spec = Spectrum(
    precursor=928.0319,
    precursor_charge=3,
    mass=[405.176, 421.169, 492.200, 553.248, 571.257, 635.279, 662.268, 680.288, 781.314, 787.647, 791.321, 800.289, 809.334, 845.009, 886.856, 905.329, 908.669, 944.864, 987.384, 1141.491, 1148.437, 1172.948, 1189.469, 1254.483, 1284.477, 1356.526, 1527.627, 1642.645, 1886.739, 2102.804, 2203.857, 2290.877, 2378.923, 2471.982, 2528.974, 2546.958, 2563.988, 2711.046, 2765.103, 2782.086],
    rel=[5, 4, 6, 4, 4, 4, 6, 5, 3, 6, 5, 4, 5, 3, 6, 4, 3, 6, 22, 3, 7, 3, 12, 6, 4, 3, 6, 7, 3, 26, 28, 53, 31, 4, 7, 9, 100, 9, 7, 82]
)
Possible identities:
* AFGESSTESDEDEEEGC(cam)SHKHC(cam)VR (90%)
Modified residues: carbamidomethylation on C17 and carbamidomethylation on C22; Monoisotopic mass: 2781.0879 Da; Error: -5.0 ppm; Explained intensity: 77%; Cleavages seen: 11 of 23; Source protein: E3 ubiquitin-protein ligase PPP1R11 (Ppp1r11, Q8K1L5); Location: 74-97; Protein's organism: Mus musculus
Fragment ions: 635.279 (y10 2+); 1527.627 (y12); 1642.645 (y13); 1886.739 (y15); 987.384 (y16 2+); 2102.804 (y17); 2203.857 (y18); 2290.877 (y19); 1189.469 (y20 2+); 2563.988 (y22); 2711.046 (y23); 405.176 (b4); 492.200 (b5); 680.288 (b7); 809.334 (b8); 2546.958 (y22-NH3); 662.268 (b7-H2O); 791.321 (b8-H2O); 2782.086 (precursor); 421.169 (int. FGES)

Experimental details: Organism of origin: Mus musculus. Conditions of this sample: material: sperm from caudal epididymis; time: 8 weeks old; multiplexed genotypes: Tmem232 knockout and wild type. The proteins had been digested by trypsin. Data acquired on timsTOF Pro. Fragment m/z values are singly charged equivalents where a charge could be assigned, and as recorded otherwise.